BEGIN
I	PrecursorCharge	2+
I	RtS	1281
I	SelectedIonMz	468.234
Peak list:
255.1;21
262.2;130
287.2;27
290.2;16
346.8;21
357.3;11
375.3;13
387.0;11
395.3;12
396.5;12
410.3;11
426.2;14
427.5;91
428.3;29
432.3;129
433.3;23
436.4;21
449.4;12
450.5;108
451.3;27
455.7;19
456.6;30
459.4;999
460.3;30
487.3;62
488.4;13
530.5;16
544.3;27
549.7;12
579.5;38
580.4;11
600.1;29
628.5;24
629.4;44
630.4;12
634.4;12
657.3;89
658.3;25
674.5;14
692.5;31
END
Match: QDLM(+15.99)GISR
Reliability: confident, 99%
Alternatives: none in contention
PTMs: oxidation on M4 | Elemental formula: C37H66N12O14S | Observed mass: 934.453 Da | Order not shown by the fragments: Q1-D2, G5-I6, S7-R8
Ion assignments: 459.4 -> prec-H2O^2; 262.2 -> y2; 432.3 -> y4; 657.3 -> b6-NH3; 487.3 -> b4-NH3; 579.5 -> y5; 692.5 -> y6; 544.3 -> b5-NH3; 658.3 -> b6-NH3 13C; 433.3 -> y4 13C; 346.8 -> y6^2; 488.4 -> b4-NH3 13C; 580.4 -> y5 13C

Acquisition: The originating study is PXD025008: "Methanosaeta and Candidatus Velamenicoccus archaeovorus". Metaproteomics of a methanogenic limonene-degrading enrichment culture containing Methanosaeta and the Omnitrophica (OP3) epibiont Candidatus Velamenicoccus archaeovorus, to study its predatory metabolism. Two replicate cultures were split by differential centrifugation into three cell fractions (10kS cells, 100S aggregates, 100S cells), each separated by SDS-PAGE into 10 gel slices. Recorded for this sample: run type: fraction series; organism: Methanosaeta and Candidatus Velamenicoccus archaeovorus (enrichment culture); material: cells; medium: methanogenic medium with limonene as carbon source; fraction: gel slice 01. Proteins were subjected to digestion with trypsin. The mass spectrometer used was LTQ Orbitrap Velos, with CID as the fragmentation method. Expect fragment mass errors of up to 0.5 m/z.